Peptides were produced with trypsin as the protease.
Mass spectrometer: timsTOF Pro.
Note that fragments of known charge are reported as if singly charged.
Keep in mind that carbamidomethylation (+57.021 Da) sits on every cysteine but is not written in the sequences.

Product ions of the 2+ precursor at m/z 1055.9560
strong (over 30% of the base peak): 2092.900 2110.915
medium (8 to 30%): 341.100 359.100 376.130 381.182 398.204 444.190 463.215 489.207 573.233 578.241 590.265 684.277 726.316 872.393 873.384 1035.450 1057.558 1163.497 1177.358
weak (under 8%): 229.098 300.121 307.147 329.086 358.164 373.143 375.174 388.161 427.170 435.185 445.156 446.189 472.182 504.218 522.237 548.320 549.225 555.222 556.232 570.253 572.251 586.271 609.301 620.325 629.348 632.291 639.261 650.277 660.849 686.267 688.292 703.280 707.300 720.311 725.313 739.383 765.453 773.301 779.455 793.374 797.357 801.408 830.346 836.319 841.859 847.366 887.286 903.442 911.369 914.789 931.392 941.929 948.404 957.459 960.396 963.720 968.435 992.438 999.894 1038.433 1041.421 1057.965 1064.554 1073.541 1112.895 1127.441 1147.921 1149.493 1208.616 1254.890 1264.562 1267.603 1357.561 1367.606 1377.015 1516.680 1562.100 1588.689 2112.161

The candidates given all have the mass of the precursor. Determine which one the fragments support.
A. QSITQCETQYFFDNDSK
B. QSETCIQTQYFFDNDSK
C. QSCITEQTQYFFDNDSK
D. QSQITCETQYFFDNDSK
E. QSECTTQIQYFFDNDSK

Option C: QSCITEQTQYFFDNDSK.

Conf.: 99%
Matched peaks:
y_4 463.215
y_5 578.241
y_6 725.313
y_7 872.393
y_8 1035.450
y_9 1163.497
y_10 1264.562
b_3 376.130
b_4 489.207
b_5 590.265
b_7 847.366
b_8 948.404
y_4-NH3 446.189
y_6-H2O 707.300
y_11-NH3 2+ 688.292
b_3-NH3 359.100
b_4-NH3 472.182
b_5-H2O 572.251
b_5-NH3 573.233
b_7-NH3 830.346
b_8-NH3 931.392
parent 2110.915
internal-CIT 375.174
internal-CITE 504.218
internal-QYFF 586.271